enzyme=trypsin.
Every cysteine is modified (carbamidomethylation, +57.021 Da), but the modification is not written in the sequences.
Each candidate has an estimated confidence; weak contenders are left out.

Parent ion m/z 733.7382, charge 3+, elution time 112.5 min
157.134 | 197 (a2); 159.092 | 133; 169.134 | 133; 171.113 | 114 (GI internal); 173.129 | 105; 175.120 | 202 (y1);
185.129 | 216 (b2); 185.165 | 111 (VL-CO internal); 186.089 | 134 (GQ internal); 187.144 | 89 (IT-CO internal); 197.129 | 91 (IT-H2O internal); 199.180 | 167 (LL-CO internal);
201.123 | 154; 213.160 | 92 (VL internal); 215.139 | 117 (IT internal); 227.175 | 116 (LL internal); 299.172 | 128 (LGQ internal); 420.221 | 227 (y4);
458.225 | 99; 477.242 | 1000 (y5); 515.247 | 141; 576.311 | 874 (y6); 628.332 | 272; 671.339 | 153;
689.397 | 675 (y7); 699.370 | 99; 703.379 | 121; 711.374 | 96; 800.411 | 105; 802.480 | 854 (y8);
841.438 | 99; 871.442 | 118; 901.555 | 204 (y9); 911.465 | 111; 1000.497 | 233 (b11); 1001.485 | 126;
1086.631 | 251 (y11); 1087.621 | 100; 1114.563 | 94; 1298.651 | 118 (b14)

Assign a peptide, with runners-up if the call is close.
* ALADAGITASELGQVLLVGGSTR 0.99

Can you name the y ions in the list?
y1, y4, y5, y6, y7, y8, y9 and y11.

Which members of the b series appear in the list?
b2, b11 and b14.

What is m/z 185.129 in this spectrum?
The ion at m/z 185.129 is b2, corresponding to the first 2 residues (AL), charge 1+.